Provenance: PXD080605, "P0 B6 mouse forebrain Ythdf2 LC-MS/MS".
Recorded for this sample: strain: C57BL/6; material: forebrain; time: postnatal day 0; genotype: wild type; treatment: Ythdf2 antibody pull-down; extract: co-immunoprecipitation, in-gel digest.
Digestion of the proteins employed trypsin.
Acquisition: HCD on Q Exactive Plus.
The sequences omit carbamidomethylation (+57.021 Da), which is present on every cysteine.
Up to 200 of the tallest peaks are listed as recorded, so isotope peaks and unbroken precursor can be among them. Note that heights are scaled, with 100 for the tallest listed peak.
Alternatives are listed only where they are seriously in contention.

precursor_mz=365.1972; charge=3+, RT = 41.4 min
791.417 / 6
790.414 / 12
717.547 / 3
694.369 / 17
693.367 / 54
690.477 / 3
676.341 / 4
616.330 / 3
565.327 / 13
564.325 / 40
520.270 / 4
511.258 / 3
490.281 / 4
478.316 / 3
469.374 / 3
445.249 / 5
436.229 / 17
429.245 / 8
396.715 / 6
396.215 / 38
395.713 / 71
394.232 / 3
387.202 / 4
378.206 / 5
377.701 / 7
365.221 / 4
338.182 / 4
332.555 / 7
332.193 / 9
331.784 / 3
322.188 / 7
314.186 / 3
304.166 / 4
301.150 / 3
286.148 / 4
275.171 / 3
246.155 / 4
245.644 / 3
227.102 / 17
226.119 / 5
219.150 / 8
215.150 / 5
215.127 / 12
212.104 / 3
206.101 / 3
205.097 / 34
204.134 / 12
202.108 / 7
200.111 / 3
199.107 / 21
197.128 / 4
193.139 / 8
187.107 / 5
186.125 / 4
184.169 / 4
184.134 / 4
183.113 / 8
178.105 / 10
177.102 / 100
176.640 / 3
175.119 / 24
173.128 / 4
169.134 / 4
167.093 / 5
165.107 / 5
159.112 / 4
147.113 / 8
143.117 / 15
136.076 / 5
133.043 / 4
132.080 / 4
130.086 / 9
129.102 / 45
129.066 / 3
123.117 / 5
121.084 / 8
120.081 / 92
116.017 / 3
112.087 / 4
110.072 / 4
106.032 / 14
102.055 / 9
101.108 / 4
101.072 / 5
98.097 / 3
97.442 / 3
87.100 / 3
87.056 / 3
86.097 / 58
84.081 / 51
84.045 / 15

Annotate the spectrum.
ion	m/z
E-H2O immonium	84.05
K-NH3 immonium	84.08
N immonium	87.06
K immonium	101.11
E immonium	102.06
R-NH3 immonium	112.09
F immonium	120.08
F immonium M+1	121.08
int. VP-CO	169.13
y1	175.12
a2	177.10
a2 M+1	178.11
int. VP	197.13
int. PE-CO	199.11
int. PE-CO M+1	200.11
b2	205.10
b2 M+1	206.10
int. PE	227.10
b3	304.17
y2	322.19
y5-H2O^2	338.18
b7-H2O^2	377.70
b7-H2O^2 M+1	378.21
y6-NH3^2	387.20
y6^2	395.71
y6^2 M+1	396.22
y6^2 M+2	396.72
y3	436.23
y7^2	445.25
y4	564.33
y4 M+1	565.33
y5-NH3	676.34
y5	693.37
y5 M+1	694.37
y6	790.41
y6 M+1	791.42

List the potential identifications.
GFVPEKNFR
Estimated confidence: 0.99

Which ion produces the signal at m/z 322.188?
m/z 322.188 is identified as y2, representing the last 2 residues (FR), charge 1+.